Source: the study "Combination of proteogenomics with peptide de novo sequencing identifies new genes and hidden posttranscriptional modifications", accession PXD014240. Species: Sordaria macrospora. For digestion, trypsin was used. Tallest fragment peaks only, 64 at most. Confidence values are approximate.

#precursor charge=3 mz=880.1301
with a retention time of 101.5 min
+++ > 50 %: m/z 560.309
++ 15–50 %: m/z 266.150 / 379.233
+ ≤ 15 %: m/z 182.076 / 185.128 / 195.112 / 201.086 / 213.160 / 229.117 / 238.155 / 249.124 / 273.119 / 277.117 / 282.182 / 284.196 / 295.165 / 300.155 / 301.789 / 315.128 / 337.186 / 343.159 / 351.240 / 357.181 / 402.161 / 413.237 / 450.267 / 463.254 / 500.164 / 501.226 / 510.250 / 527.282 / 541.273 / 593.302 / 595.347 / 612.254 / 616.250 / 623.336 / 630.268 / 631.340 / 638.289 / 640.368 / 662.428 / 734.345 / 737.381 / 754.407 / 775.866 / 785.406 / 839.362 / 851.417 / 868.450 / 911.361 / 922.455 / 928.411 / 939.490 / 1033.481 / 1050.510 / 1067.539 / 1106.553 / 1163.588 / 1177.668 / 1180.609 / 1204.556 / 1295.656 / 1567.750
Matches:
- AIVENLNNAQLDSNAEVVIAPPALY (99%)
Mods: none; Molecular formula: C117H188N30O39; Monoisotopic mass: 2637.3650 Da; Mass error: +1.3 ppm; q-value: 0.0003; Protein's organism: Sordaria macrospora; Neutral mass: 2637.368 Da; Termini: one end was not made by the enzyme; Order not shown by the fragments: A1-I2, L11-D12, S13-A15, E16-I19, P22-A23, L24-Y25
Fragment annotation: b2 at 185.128, PP internal at 195.112, AE internal at 201.086, IV internal at 213.160, VE internal at 229.117, APP internal at 266.150, SNA internal at 273.119, IAP internal at 282.182, b3 at 284.196, y2 at 295.165, AEV internal at 300.155, NAE internal at 315.128, APPA internal at 337.186, VEN internal at 343.159, IAPP internal at 379.233, SNAE internal at 402.161, b4 at 413.237, y4 at 463.254, b5-NH3 at 510.250, b5 at 527.282, y5 at 560.309, b6-NH3 at 623.336, y6 at 631.340, b6 at 640.368, b7-NH3 at 737.381, b7 at 754.407, b8-NH3 at 851.417, b8 at 868.450, b9-NH3 at 922.455, b9 at 939.490, b10-NH3 at 1050.510, b10 at 1067.539, b11-NH3 at 1163.588, b12 at 1295.656, b15 at 1567.750